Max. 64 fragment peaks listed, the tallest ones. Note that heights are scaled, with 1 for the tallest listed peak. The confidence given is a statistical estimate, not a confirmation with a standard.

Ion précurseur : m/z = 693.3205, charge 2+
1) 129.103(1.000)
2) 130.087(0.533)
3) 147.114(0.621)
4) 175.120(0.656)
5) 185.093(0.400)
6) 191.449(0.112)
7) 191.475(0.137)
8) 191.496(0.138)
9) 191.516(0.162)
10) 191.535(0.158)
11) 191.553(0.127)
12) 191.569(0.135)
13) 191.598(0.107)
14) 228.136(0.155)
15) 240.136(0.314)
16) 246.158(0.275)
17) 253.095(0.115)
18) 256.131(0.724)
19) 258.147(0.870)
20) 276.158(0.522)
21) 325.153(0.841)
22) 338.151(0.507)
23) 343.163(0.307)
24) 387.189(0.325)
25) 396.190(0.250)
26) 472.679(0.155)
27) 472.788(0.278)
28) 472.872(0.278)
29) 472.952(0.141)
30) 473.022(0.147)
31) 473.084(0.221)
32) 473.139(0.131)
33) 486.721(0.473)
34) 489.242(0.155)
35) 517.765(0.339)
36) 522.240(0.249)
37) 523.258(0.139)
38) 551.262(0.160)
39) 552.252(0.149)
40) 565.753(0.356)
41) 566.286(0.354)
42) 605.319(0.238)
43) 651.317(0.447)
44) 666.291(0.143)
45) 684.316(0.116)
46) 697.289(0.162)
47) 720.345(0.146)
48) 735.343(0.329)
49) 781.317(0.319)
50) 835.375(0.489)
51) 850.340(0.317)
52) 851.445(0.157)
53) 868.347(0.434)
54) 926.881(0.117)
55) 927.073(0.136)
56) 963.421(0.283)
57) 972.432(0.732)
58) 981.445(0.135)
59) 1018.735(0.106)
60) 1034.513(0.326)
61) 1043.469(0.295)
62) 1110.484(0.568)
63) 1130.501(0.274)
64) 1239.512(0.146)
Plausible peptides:
- (+27.99)-VGASAHDDSLEEK (85%)
- none of these (15%)
Bond coverage: 11 of 12
Organism: Homo sapiens
Observed mass: 1384.626 Da
Stretches of unproven order: V1-G2
Explained peaks: y1-H2O (129.103); y2-H2O (258.147); b4-H2O (325.153); y8 (972.432); b3 (256.131); y1 (147.114); b11 (1110.484); y1-NH3 (130.087); y2 (276.158); y7 (835.375); y8++ (486.721); b9 (868.347); b2 (185.093); y10++ (565.753); y3-H2O (387.189); b8 (781.317); b9-H2O (850.340); b4 (343.163); y9 (1043.469); b10-H2O (963.421); y10 (1130.501); b5-H2O (396.190); y9++ (522.240); y5 (605.319); b6 (551.262); a3 (228.136); y6 (720.345); b12 (1239.512); b7 (666.291); b10 (981.445); precursor-H2O++ (684.316); HD internal (253.095)

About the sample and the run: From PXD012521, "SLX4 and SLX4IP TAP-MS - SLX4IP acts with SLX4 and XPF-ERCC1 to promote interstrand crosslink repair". Organism(s): Homo sapiens. Sample details: strain: HEK293T; material: cells; treatment: untreated; extract: tandem affinity purification (streptavidin and S-protein beads). Protease used: trypsin. The mass spectrometer used was Q Exactive, with HCD as the fragmentation method.